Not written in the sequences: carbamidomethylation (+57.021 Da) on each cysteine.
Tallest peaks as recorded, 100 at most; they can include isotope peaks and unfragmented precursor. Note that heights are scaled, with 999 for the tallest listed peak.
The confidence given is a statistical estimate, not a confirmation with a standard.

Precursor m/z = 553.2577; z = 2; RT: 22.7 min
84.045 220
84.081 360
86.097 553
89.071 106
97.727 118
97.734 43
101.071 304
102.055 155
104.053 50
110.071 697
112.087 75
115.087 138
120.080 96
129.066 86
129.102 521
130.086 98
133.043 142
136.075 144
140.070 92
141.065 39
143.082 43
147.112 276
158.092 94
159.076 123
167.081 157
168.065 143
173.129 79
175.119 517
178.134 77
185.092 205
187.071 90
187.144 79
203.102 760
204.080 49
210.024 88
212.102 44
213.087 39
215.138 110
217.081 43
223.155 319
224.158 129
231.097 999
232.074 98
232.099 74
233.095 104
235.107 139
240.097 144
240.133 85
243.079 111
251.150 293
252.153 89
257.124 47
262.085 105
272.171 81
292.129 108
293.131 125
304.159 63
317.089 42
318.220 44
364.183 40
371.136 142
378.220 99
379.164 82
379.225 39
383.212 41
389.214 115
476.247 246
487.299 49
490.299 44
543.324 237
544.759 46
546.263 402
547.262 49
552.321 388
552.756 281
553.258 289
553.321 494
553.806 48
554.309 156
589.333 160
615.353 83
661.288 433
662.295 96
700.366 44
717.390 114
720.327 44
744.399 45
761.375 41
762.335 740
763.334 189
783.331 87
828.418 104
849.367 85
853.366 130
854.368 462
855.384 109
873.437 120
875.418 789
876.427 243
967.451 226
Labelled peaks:
| m/z | ion |
|---|---|
| 175.12 | y1 +R |
| 304.16 | y2 +E |
| 546.26 | y5 +ANG |
| 661.29 | y6 +D |
| 762.34 | y7 +T |
| 875.42 | y8 +L |
| 231.10 | b2 +TE |
| 158.09 | y1-NH3 |
| 213.09 | b2-H2O |
| 203.10 | a2 |
| 553.26 | precursor++ |
| 84.05 | imm. E-H2O |
| 86.10 | imm. L/I |
| 102.06 | imm. E |
| 112.09 | imm. R-NH3 |
| 232.10 | b2 13C |
| 547.26 | y5 13C |
| 662.30 | y6 13C |
| 763.33 | y7 13C |
| 876.43 | y8 13C |
Candidate peptides:
- TELTDANGER (secure)
Chemical formula: C43H72N14O20
Monoisotopic mass: 1104.5047 Da
Taxon: Mus musculus
Observed mass: 1104.501 Da

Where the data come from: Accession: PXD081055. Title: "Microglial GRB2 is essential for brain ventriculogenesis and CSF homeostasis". Sampled organism(s): Mus musculus. Conditions of this sample: material: whole brain; genotype: microglia-specific Grb2 knockout (Cx3cr1-Cre Grb2 fl/fl); health: hydrocephalus. Enzyme used for proteolysis: trypsin. Instrument: Q Exactive Plus; fragmentation: HCD.